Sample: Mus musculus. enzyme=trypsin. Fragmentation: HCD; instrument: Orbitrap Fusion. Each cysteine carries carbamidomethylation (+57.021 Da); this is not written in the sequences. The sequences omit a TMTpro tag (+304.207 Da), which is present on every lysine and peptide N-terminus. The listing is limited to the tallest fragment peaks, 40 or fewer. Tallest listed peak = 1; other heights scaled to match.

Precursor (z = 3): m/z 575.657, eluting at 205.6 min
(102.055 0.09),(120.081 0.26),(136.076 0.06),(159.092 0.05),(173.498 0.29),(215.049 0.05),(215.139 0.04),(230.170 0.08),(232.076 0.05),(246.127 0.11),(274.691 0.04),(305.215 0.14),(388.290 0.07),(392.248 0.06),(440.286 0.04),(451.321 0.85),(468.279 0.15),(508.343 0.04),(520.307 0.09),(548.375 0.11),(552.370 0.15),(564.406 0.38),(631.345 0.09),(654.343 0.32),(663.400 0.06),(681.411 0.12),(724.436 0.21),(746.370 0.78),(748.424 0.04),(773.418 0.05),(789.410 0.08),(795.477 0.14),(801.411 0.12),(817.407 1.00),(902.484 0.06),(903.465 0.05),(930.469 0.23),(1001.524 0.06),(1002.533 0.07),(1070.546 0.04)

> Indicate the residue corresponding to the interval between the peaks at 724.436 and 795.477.
The peaks are 71.041 apart, matching alanine (A) with residue mass 71.037.

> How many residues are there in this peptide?
It contains 9 residues.

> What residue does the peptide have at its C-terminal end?
Residue: lysine (K).

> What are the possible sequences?
1) YYDAIACLK (0.99)

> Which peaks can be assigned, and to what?
136.08  Y immonium
232.08  internal AC
305.22  cleaved tag
440.29  a1
451.32  y1
468.28  b1
564.41  y2
631.35  b2
724.44  y3
746.37  b3
789.41  a4
795.48  y4
817.41  b4
1001.52  b6
1002.53  b6+i

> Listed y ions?
y1, y2, y3 and y4.

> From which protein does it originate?
AH receptor-interacting protein (Aip, O08915), residues 202 to 210.